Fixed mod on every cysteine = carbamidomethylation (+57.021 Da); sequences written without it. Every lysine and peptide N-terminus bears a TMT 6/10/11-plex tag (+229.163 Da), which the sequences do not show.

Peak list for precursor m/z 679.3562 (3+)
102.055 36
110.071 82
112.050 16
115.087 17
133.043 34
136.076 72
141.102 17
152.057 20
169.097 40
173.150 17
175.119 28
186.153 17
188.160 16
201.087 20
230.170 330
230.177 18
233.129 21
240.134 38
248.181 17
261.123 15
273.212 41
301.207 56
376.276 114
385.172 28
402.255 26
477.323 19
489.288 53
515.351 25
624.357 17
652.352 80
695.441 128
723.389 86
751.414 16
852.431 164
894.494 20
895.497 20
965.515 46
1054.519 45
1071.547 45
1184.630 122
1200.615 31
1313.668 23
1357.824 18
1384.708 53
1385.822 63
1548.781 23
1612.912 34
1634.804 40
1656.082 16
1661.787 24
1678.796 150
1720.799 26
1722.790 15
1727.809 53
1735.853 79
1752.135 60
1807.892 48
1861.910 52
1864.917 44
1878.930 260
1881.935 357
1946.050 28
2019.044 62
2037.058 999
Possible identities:
1) ATSYAELCSEYRK, probability 99%
Modifications: only the fixed ones
Formula: C83[13C]8H144N20[15N]2O28S
Mass error: +0.9 ppm
Matched intensity: 38%
Cleavages seen: 9 of 12
Protein: Serine protease inhibitor Kazal-type 5 (SPINK5, Q9NQ38)
Residues: 360-372
Species: Homo sapiens
Measured neutral mass: 2035.047 Da
Stretches of unproven order: C8-E10, Y11-R12
Labelled peaks: 102.055 [imm E], 133.043 [imm C(cam)], 136.076 [imm Y], 230.170 [whole tag], 273.212 [a1], 301.207 [b1], 376.276 [y1], 402.255 [b2], 489.288 [b3], 515.351 [y2-NH3], 624.357 [a4], 652.352 [b4], 695.441 [y3], 723.389 [b5], 852.431 [b6], 894.494 [y5-NH3], 895.497 [y5-NH3 13C], 965.515 [b7], 1054.519 [y6-NH3], 1071.547 [y6], 1184.630 [y7], 1313.668 [y8], 1384.708 [y9], 1634.804 [y11], 1735.853 [y12]

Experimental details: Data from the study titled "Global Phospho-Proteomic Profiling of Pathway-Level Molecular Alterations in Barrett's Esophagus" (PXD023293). Derived from Homo sapiens. Sample details: material: esophageal biopsy; multiplexed: Barrett's esophagus, paired adjacent normal and non-Barrett's control biopsies. The peptides result from digestion with trypsin. Analysis was carried out on Q Exactive HF-X. Processing: isotope clusters collapsed and converted to charge 1; other peaks left as measured.